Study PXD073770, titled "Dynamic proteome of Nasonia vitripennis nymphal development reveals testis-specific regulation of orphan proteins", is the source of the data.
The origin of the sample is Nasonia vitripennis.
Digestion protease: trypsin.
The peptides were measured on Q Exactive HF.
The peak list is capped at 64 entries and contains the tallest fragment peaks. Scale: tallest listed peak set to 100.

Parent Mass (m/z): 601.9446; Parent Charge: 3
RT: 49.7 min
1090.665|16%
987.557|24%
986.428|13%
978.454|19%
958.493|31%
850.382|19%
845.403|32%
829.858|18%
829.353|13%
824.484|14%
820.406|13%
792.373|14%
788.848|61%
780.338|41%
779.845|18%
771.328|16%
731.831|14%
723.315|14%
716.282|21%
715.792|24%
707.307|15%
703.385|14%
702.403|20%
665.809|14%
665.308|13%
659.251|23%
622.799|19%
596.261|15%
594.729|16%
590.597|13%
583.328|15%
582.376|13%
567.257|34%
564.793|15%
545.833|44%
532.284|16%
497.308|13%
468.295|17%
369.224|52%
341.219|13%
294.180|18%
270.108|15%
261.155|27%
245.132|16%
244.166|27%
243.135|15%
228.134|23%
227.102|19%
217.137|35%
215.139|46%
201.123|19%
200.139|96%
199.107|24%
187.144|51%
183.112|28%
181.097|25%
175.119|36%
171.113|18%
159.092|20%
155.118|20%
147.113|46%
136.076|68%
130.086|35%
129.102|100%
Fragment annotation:
y1-H2O+: 129.10
y1-NH3+: 130.09
y1+: 147.11
a2+: 200.14
b2+: 228.13
y4++: 244.17
y2+: 261.16
internal-LIN: 341.22
b10++: 594.73
prec-NH3+++: 596.26
b11++: 659.25
y11-H2O++: 665.31
y11-NH3++: 665.81
b12++: 715.79
y12-NH3++: 723.32
y12++: 731.83
y13-H2O++: 779.85
y13-NH3++: 780.34
y13++: 788.85
b14++: 829.35
b14++ iso1: 829.86
y14++: 845.40
Best match: NLNDEIAHQDELINK + a calcium ion in place of two protons (+37.947 Da) (site open), probability 90%
Measured neutral mass: 1802.812 Da